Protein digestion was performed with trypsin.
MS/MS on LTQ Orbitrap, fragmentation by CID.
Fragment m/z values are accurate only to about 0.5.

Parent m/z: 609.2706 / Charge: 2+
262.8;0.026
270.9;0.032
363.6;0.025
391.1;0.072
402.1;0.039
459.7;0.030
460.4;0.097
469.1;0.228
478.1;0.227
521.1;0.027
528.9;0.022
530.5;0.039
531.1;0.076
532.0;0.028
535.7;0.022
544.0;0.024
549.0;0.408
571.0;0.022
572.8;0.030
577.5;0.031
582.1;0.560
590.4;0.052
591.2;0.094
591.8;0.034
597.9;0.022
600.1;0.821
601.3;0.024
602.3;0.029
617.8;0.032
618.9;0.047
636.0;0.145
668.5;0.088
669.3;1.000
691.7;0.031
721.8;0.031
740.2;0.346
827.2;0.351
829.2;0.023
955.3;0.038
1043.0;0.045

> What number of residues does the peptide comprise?
It contains 10 residues.

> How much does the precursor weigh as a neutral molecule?
First m/z − 1.00728, then × 2: 1216.527 Da.

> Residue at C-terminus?
R = arginine.

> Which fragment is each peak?
582.1 y4; 669.3 y5 +S; 740.2 y6 +A; 827.2 y7 +S; 955.3 y8 +Q; 535.7 y9++ +D; 262.8 b2 +FD; 391.1 b3 +Q; 478.1 b4 +S; 549.0 b5 +A; 636.0 b6 +S; 469.1 y8-H2O++; 531.1 b5-H2O; 521.1 a5; 600.1 precursor-H2O++

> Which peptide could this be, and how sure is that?
FDQSASPM(+15.99)YR
P(correct): 0.99